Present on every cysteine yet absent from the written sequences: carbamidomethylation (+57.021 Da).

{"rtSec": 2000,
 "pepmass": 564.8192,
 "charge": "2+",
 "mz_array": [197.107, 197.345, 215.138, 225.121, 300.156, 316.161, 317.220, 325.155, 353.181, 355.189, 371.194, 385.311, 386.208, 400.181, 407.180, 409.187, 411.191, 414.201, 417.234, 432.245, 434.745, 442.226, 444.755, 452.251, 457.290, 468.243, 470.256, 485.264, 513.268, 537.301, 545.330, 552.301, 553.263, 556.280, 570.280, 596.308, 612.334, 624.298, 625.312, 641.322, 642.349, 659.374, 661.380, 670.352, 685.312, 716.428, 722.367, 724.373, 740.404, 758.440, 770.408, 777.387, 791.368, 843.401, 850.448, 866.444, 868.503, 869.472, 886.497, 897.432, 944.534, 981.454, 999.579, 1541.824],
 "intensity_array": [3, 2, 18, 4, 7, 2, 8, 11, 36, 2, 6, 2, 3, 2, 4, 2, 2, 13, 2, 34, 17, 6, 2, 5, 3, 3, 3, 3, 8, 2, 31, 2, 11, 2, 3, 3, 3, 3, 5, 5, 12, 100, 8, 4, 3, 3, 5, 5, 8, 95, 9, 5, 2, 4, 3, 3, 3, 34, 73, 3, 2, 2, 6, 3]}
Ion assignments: y6 at 659.374 | y7 at 758.440 | y8 at 886.497 | b3-H2O at 353.181 | y4 at 432.245 | y8-NH3 at 869.472 | y5 at 545.330 | a2 at 215.138 | y8-H2O 2+ at 434.745 | int. NLDA at 414.201 | y6-NH3 at 642.349 | y3 at 317.220 | int. LDA at 300.156 | int. VNLD at 442.226 | b3 at 371.194 | y9 at 999.579 | b4-H2O at 452.251 | b2-H2O at 225.121 | b4 at 470.256 | y8-H2O at 868.503
Rank 1: EIQVNLDAVK
ID confidence: secure
Mods: none
Calculated mass: 1127.6186 Da
Error: +4.6 ppm
Intensity explained: 75%
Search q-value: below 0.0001

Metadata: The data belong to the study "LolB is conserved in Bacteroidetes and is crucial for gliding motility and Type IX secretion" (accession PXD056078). The sample is from Flavobacterium johnsoniae. The proteins underwent trypsin digestion. Run on timsTOF Pro.